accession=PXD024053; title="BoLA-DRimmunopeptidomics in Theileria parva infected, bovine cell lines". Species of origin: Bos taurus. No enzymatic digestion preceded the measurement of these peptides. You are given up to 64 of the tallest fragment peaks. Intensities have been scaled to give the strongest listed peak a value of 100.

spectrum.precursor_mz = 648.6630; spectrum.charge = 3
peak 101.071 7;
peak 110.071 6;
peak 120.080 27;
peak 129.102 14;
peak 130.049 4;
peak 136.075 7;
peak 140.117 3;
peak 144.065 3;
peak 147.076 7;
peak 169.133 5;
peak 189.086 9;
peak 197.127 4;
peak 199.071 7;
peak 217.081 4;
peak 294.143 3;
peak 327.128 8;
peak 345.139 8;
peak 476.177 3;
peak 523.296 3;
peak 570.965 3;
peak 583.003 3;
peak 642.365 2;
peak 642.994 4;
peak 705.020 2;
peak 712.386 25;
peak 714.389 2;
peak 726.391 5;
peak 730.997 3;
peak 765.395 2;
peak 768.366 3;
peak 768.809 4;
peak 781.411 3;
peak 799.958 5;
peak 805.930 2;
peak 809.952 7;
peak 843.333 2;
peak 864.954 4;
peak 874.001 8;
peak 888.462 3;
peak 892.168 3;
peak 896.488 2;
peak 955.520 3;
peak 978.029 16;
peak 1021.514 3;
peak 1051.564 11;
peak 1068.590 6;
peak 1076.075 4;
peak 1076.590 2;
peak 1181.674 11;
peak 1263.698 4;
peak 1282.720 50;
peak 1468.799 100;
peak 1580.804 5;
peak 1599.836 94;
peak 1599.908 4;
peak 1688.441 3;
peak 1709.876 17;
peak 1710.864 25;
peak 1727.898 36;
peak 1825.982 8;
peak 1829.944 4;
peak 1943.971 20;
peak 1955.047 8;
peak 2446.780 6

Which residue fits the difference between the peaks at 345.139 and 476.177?
Delta = 131.038; match: methionine (M) (residue mass 131.040).

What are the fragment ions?
mz,ion
712.39,y5
1068.59,y8 +LKD
1181.67,y9 +I
1282.72,y10 +T
1468.80,y11 +W
1599.84,y12 +M
1727.90,y13 +Q
217.08,b2 +DT
345.14,b3 +Q
476.18,b4 +M
1051.56,y8-NH3
726.39,y11-NH3^2+
1709.88,y13-H2O
1710.86,y13-NH3
199.07,b2-H2O
327.13,b3-H2O
189.09,a2
1943.97,p
101.07,immonium Q
120.08,immonium F

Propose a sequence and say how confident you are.
DTQMWTILKDSRFFR
Confidence in the match: 0.99